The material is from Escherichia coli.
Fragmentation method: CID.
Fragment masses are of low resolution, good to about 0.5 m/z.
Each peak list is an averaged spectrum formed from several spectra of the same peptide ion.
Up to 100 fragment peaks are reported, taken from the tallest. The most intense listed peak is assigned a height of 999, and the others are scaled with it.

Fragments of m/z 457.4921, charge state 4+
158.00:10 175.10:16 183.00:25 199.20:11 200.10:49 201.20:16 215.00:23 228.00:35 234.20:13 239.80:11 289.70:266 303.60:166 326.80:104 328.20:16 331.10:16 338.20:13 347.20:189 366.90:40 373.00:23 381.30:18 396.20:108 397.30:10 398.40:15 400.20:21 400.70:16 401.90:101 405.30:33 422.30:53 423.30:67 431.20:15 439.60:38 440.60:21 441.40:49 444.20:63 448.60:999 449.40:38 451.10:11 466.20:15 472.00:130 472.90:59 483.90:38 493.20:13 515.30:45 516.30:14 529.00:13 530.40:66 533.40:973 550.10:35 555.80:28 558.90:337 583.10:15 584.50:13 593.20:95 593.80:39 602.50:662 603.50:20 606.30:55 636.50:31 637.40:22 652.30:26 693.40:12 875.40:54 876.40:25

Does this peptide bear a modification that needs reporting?
No, there is none to report.

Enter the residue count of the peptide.
Peptide length = 17 residues.

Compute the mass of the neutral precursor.
The value is 1825.939 Da, the product of (m/z − 1.00728) and 4.

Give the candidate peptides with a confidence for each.
EGARPISGDTGLRDVQR, probability 99%

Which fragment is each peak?
b7-H2O++ (347.20), b4-H2O or y11-H2O+++ (396.20), y11+++ or y3 (401.90), y7++ (422.30), y13+++ (472.00), y9++ (530.40), y10++ (558.90), y11-H2O++ (593.20), y11++ (602.50), b6-H2O (606.30)